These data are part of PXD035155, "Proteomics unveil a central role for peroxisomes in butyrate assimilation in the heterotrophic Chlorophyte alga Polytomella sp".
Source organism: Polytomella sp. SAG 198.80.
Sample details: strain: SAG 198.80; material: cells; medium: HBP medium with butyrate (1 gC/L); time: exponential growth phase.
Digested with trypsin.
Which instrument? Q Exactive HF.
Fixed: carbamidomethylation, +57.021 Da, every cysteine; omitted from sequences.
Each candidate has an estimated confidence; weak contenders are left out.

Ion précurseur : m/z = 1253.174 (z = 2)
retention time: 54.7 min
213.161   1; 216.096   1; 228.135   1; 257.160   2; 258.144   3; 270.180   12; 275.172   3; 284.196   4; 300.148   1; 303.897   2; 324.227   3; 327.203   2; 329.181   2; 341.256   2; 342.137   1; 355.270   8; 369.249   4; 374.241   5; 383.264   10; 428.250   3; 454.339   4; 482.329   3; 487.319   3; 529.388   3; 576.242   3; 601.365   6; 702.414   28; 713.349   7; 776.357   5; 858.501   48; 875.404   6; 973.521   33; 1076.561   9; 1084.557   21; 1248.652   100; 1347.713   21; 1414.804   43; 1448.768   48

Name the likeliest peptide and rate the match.
VGILVGSGM(ox)GGLTVFQDGVTNLVQK [0.99]

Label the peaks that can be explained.
  213.161 internal-LV
  216.096 internal-TN
  228.135 internal-NL
  257.160 y2-H2O
  258.144 y2-NH3
  270.180 b3
  275.172 y2
  284.196 internal-GIL
  327.203 internal-NLV
  329.181 internal-TNL
  355.270 a4
  374.241 y3
  383.264 b4
  428.250 internal-VTNL
  454.339 a5
  482.329 b5
  487.319 y4
  601.365 y5
  702.414 y6
  858.501 y8
  973.521 y9
  1084.557 y10-NH3
  1248.652 y11
  1347.713 y12
  1448.768 y13

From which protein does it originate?
3-oxoacyl-[acyl-carrier-protein] synthase (PPAR00522_LOCUS16765, A0A7S0V9B0, Polytomella parva), residues 143 to 167.

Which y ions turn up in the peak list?
y2, y3, y4, y5, y6, y8, y9, y11, y12 and y13.